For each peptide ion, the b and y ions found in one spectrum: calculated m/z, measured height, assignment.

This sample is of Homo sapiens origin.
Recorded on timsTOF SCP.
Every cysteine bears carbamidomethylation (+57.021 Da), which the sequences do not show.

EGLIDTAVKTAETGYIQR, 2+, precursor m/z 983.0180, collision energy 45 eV
BEGIN PEAKS
(300.1554,44) (b3)
(413.2395,49) (b4)
(528.2664,31) (b5)
(579.3250,78) (y4)
(636.3464,52) (y5)
(700.3512,100) (b7)
(737.3940,27) (y6)
(799.4196,42) (b8)
(1038.5215,21) (y9)
(1265.6848,43) (y11)
END PEAKS

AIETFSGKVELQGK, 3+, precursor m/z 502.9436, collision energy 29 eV
BEGIN PEAKS
(204.1343,8) (y2)
(332.1928,51) (y3)
(337.1976,69) (y6++)
(429.7558,57) (y8++)
(445.2769,57) (y4)
(473.2718,67) (y9++)
(546.8060,58) (y10++)
(574.3195,77) (y5)
(597.3299,83) (y11++)
(661.8512,100) (y12++)
(673.3879,19) (y6)
(718.3932,36) (y13++)
(858.5043,22) (y8)
(945.5364,74) (y9)
(1435.7792,8) (y13)
END PEAKS

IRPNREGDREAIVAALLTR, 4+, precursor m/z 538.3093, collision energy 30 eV
BEGIN PEAKS
(276.1666,32) (y2)
(319.1983,30) (b5++)
(322.7081,43) (y6++)
(383.7196,19) (b6++)
(389.2507,21) (y3)
(469.7438,100) (b8++)
(481.2881,20) (b4)
(502.3347,31) (y4)
(573.3719,38) (y5)
(612.3156,25) (b10++)
(644.4090,65) (y6)
(647.8342,24) (b11++)
(692.8990,20) (y13++)
(704.3762,30) (b12++)
(743.4774,23) (y7)
(753.9104,30) (b13++)
(789.4290,13) (b14++)
(824.9475,36) (b15++)
(856.5615,18) (y8)
(881.4896,4) (b16++)
(927.5986,8) (y9)
END PEAKS

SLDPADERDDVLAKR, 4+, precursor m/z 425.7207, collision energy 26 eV
BEGIN PEAKS
(303.2139,100) (y2)
(351.2189,71) (y6++)
(374.2510,48) (y3)
(486.7829,66) (y8++)
(487.3351,53) (y4)
(551.3042,62) (y9++)
(586.4035,18) (y5)
(599.2672,58) (b6)
(607.2702,42) (b11++)
(644.3362,77) (y11++)
(699.3308,75) (b13++)
(750.3761,54) (y13++)
END PEAKS

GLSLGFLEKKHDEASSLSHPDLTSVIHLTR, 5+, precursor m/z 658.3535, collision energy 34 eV
BEGIN PEAKS
(258.1448,46) (b3)
(263.6584,57) (y4++)
(276.1666,43) (y2)
(320.2005,48) (y5++)
(389.2507,72) (y3)
(428.2504,33) (b5)
(520.3166,27) (y9++)
(526.3096,100) (y4)
(575.3188,21) (b6)
(626.3564,61) (y11++)
(639.3937,6) (y5)
(688.4028,27) (b7)
(738.4019,56) (y13++)
(738.4621,27) (y6)
(806.9201,40) (b15++)
(825.4941,37) (y7)
(881.9760,14) (y16++)
(926.5418,28) (y8)
(1039.5293,30) (y19++)
(1154.6528,41) (y10)
(1251.7056,22) (y11)
END PEAKS

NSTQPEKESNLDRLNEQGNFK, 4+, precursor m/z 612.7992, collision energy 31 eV
BEGIN PEAKS
(294.1812,37) (y2)
(408.2242,68) (y3)
(431.1885,54) (b4)
(465.2456,75) (y4)
(553.2911,29) (y9++)
(593.3042,67) (y5)
(610.8046,56) (y10++)
(667.3466,95) (y11++)
(750.3578,66) (b13++)
(767.8840,100) (y13++)
(832.4053,67) (y14++)
(863.9214,100) (b15++)
(896.4528,70) (y15++)
(914.4214,10) (b8)
(960.9741,26) (y16++)
(1009.5005,94) (y17++)
END PEAKS

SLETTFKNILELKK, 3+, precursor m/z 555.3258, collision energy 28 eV
BEGIN PEAKS
(275.2078,34) (y2)
(330.1660,42) (b3)
(388.2918,50) (y3)
(431.2137,72) (b4)
(461.2375,100) (b8++)
(493.3239,68) (y8++)
(517.3344,19) (y4)
(574.3215,36) (b10++)
(617.3819,76) (y10++)
(630.4185,47) (y5)
(667.9058,73) (y11++)
(732.4271,70) (y12++)
(743.5026,23) (y6)
(857.5455,74) (y7)
(985.6404,38) (y8)
END PEAKS

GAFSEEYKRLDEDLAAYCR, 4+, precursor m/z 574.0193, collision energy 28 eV
BEGIN PEAKS
(335.1496,21) (y2)
(492.2089,16) (b5)
(498.2129,30) (y3)
(499.2240,26) (y8++)
(569.2501,100) (y4)
(640.2872,35) (y5)
(753.3712,9) (y6)
(755.3776,26) (y12++)
(770.8494,29) (b13++)
(827.3914,18) (b14++)
(836.9092,20) (y13++)
(862.9099,16) (b15++)
(901.4305,11) (y14++)
(965.9518,19) (y15++)
END PEAKS

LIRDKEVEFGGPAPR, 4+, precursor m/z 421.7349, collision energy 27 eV
BEGIN PEAKS
(249.1452,64) (y5++)
(272.1717,49) (y2)
(343.2088,39) (y3)
(378.2242,30) (b6++)
(383.2765,52) (b3)
(427.7584,43) (b7++)
(440.2616,100) (y4)
(497.2831,55) (y5)
(498.3035,34) (b4)
(554.3045,52) (y6)
(565.8138,59) (b9++)
(594.3246,42) (b10++)
(622.8353,33) (b11++)
(626.3984,36) (b5)
(651.3279,39) (y12++)
(755.4410,37) (b6)
(854.5094,7) (b7)
(983.5520,14) (b8)
END PEAKS

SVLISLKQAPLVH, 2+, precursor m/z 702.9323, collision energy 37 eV
BEGIN PEAKS
(255.1452,50) (y2)
(300.1918,100) (b3)
(368.2292,16) (y3)
(413.2758,15) (b4)
(465.2820,29) (y4)
(500.3079,14) (b5)
(536.3191,21) (y5)
(664.3777,29) (y6)
(741.4869,11) (b7)
(792.4727,20) (y7)
(869.5455,18) (b8)
(905.5567,22) (y8)
(940.5826,21) (b9)
(992.5887,22) (y9)
(1105.6729,21) (y10)
(1249.7878,5) (b12)
END PEAKS

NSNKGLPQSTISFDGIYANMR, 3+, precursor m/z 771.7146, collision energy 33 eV
BEGIN PEAKS
(306.1594,31) (y2)
(420.2024,28) (y3)
(420.2221,82) (b8++)
(444.2201,28) (b4)
(463.7382,43) (b9++)
(491.2395,31) (y4)
(501.2416,11) (b5)
(514.2620,50) (b10++)
(587.2715,36) (y10++)
(614.3200,53) (b12++)
(614.3256,100) (b6)
(643.8135,22) (y11++)
(654.3028,42) (y5)
(711.3784,20) (b7)
(745.3677,16) (b14++)
(767.3868,22) (y6)
(773.8784,33) (b15++)
(824.4083,20) (y7)
(830.4205,26) (b16++)
(839.4370,57) (b8)
(850.4091,26) (y15++)
(926.4690,5) (b9)
(939.4353,23) (y8)
(999.5093,31) (y18++)
(1027.5167,26) (b10)
(1086.5037,23) (y9)
(1140.6007,5) (b11)
(1173.5358,30) (y10)
END PEAKS

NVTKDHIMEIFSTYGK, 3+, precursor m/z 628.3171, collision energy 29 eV
BEGIN PEAKS
(204.1343,13) (y2)
(214.1186,19) (b2)
(315.1663,27) (b3)
(348.1772,68) (b6++)
(351.6765,19) (y6++)
(367.1976,68) (y3)
(404.7192,30) (b7++)
(408.2185,17) (y7++)
(443.2613,13) (b4)
(468.2453,38) (y4)
(470.2395,33) (b8++)
(534.7607,61) (b9++)
(538.2601,30) (y9++)
(555.2773,64) (y5)
(558.2882,17) (b5)
(591.3028,41) (b10++)
(594.8021,13) (y10++)
(663.3315,20) (y11++)
(664.8370,26) (b11++)
(695.3471,90) (b6)
(702.3457,56) (y6)
(708.3530,34) (b12++)
(720.8450,12) (y12++)
(758.8768,13) (b13++)
(784.8925,27) (y13++)
(808.4312,42) (b7)
(815.4298,35) (y7)
(835.4163,100) (y14++)
(840.4085,16) (b14++)
(884.9506,18) (y15++)
(939.4717,9) (b8)
(944.4724,48) (y8)
(1068.5143,14) (b9)
(1075.5128,33) (y9)
(1181.5983,8) (b10)
(1188.5969,16) (y10)
(1325.6559,6) (y11)
(1328.6667,7) (b11)
END PEAKS

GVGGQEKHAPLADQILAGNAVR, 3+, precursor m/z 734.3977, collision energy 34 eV
BEGIN PEAKS
(214.1186,50) (b3)
(274.1874,45) (y2)
(345.2245,48) (y3)
(397.2012,40) (b8++)
(407.2507,45) (y8++)
(432.7198,38) (b9++)
(459.2674,30) (y4)
(481.2462,34) (b10++)
(516.2889,69) (y5)
(537.7881,39) (b11++)
(573.3067,45) (b12++)
(587.3260,100) (y6)
(630.8202,41) (b13++)
(656.3362,18) (b7)
(669.3804,52) (y13++)
(694.8495,68) (b14++)
(700.4100,83) (y7)
(704.8990,40) (y14++)
(751.3915,46) (b15++)
(793.3951,6) (b8)
(807.9335,23) (b16++)
(813.4941,16) (y8)
(864.4323,45) (b9)
(901.9972,49) (y17++)
(941.5527,21) (y9)
(994.5372,23) (y19++)
(1056.5796,12) (y10)
(1074.5691,14) (b11)
(1127.6167,17) (y11)
(1145.6062,13) (b12)
END PEAKS

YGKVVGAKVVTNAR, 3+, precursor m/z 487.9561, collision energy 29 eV
BEGIN PEAKS
(246.1561,19) (y2)
(349.1870,18) (b3)
(360.1990,43) (y3)
(394.2429,22) (y7++)
(448.2554,10) (b4)
(451.7766,20) (b9++)
(458.2722,28) (y9++)
(461.2467,61) (y4)
(507.8064,16) (y10++)
(547.3239,19) (b5)
(557.3406,15) (y11++)
(560.3151,100) (y5)
(604.3453,17) (b6)
(621.3881,13) (y12++)
(649.8988,18) (y13++)
(659.3835,17) (y6)
(675.3824,23) (b7)
(787.4785,14) (y7)
(803.4774,12) (b8)
(858.5156,13) (y8)
(915.5370,9) (y9)
(1014.6055,11) (y10)
END PEAKS